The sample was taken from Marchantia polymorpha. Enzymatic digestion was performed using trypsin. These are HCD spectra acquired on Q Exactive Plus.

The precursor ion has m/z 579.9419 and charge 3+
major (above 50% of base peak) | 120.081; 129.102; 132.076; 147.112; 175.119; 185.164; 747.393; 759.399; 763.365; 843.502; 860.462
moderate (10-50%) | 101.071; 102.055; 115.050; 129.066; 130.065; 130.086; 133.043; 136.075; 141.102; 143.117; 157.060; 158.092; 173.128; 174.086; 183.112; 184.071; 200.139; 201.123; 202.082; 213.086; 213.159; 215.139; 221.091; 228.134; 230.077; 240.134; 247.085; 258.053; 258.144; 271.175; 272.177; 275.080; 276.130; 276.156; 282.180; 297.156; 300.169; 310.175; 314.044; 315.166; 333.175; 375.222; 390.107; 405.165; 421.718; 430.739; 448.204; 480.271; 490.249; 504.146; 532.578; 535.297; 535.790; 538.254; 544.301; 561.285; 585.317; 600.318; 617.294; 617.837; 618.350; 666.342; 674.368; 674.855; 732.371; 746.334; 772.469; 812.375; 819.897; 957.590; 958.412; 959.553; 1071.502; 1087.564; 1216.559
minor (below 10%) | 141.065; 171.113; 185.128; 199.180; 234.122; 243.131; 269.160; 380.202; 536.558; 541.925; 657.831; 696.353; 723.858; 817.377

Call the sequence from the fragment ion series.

The uncharged mass of the precursor at m/z 579.9419 (3+) is 1736.804 Da.

y series | from C-terminus | start H2O + H+ (19.018):
y1 147.112: +128.094 = K
y2 276.156: +129.044 = E
y3 375.222: +99.066 = V
y4 490.249: +115.027 = D
y5 618.350: +128.101 = K
y6 747.393: +129.043 = E
y7 860.462: +113.069 = L/I
Last y ion to MH+: 877.35 = a stretch of undetermined residues

b ladder, read from the N-terminal end, beginning with a proton (1.007):
b2 275.080: +274.073 = perhaps C(+57.02) + N (order unknown)
b3 390.107: +115.027 = D
b4 504.146: +114.039 = N

b 504.146 plus y 860.462 differs from the neutral mass plus two protons by 374.21 = a stretch of undetermined residues

These singly charged ions give only part of the sequence: <274.073>DN<374.21>LEKDVEK. L = Leu or Ile.

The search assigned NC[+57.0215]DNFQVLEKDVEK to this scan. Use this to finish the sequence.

274.073: NC[+57.0215], 274.074 by calculation
374.21: FQV, 374.195 by calculation
Total: 1736.804 Da calculated, 1736.804 Da from the precursor.

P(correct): 0.99
Peak assignments:
immonium Q 101.071
immonium E 102.055
immonium F 120.081
y1-H2O 129.102
y1-NH3 130.086
immonium C(cam) 133.043
y1 147.112
a2 247.085
b2-NH3 258.053
y2-H2O 258.144
b2 275.080
y2 276.156
y3 375.222
b3 390.107
y7^2+ 430.739
y8^2+ 480.271
y4 490.249
b4 504.146
y9-H2O^2+ 535.297
y9-NH3^2+ 535.790
y13^3+ 541.925
y9^2+ 544.301
y10^2+ 617.837
y5 618.350
y11-NH3^2+ 666.342
y11^2+ 674.855
y12-NH3^2+ 723.858
y12^2+ 732.371
y6 747.393
y13^2+ 812.375
y7 860.462
y8 959.553